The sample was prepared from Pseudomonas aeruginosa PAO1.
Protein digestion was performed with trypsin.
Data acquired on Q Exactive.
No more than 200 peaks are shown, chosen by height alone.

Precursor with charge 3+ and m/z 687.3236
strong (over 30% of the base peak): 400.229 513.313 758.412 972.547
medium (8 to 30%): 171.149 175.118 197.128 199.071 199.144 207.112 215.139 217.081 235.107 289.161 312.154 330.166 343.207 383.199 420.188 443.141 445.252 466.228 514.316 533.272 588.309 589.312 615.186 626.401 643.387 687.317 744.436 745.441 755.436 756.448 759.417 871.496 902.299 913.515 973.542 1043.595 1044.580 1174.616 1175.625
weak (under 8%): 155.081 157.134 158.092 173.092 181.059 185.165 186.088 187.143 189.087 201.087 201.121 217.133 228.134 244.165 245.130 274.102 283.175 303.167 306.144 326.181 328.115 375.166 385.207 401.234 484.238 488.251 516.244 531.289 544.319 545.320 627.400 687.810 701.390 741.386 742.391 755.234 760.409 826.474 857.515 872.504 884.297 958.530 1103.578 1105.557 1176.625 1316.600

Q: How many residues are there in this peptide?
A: The peptide has 20 residues.

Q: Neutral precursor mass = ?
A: 2058.949 Da. Working: subtract the proton mass 1.00728 from the m/z, then multiply by 3.

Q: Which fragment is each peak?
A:
175.12	y1
343.21	y3
400.23	y4
513.31	y5
626.40	y6
755.44	y7
826.47	y8
913.52	y9
235.11	b2
306.14	b3
420.19	b4
533.27	b5
158.09	y1-NH3
326.18	y3-NH3
383.20	y4-NH3
516.24	b5-NH3
207.11	a2
687.32	prec 3+
274.10	int. DSA
328.12	int. PDD
443.14	int. PDDD
615.19	int. PDDDGD
401.23	y4 iso1
514.32	y5 iso1
627.40	y6 iso1

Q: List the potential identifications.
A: SFANLPDDDGDSAELLGPAR
Confidence: 0.99
Alternatives: none
Probable second peptide in the scan: VVADMLTVVGVNR (2+), giving b2 199.14, y2 289.16, b4 385.21, y4 445.25, y5 544.32, y6 643.39, y7 744.44, y8 857.52, y10 1103.58, y11 1174.62